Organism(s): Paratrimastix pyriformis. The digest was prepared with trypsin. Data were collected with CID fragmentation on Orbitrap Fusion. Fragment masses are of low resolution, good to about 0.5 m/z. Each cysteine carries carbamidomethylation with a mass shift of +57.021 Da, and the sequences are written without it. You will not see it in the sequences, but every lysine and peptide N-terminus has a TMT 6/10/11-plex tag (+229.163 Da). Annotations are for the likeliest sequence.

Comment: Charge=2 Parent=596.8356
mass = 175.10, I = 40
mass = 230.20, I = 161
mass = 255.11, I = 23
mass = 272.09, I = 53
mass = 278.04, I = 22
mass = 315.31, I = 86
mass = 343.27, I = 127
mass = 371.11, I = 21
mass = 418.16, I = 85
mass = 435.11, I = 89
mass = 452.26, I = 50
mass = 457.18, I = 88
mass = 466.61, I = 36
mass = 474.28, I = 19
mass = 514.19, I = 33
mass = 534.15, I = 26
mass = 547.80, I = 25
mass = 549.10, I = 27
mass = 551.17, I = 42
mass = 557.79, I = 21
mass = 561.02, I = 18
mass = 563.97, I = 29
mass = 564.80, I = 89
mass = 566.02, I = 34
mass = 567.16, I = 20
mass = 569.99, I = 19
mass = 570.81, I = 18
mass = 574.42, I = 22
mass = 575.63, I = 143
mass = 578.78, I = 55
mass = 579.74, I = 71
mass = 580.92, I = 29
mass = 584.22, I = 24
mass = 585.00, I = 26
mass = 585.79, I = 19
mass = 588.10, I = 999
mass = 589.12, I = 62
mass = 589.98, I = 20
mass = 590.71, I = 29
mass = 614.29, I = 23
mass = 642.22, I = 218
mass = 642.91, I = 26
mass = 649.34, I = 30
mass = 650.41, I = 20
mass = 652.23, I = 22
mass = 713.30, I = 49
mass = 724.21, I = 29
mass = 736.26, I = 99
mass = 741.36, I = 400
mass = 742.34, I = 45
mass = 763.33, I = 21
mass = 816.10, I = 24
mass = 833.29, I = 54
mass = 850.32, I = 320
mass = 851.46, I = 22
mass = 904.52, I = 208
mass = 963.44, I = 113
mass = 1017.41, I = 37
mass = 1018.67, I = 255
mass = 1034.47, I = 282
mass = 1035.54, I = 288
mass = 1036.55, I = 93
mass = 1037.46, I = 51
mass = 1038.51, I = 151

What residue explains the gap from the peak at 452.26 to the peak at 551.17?
The spacing comes out at 98.91. That corresponds to valine (V), residue mass 99.07.

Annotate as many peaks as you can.
175.10 is y1; 452.26 is y3; 551.17 is y4; 736.26 is y6; 850.32 is y7; 343.27 is b1; 457.18 is b2; 514.19 is b3; 642.22 is b4; 741.36 is b5; 904.52 is b6; 1018.67 is b7; 272.09 is y2-NH3; 435.11 is y3-NH3; 534.15 is y4-NH3; 833.29 is y7-NH3; 724.21 is b5-NH3; 315.31 is a1; 614.29 is a4; 588.10 is prec-H2O++; 742.34 is b5 iso1; 851.46 is y7 iso1

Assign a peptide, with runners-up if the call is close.
LNGQVYNR (0.99)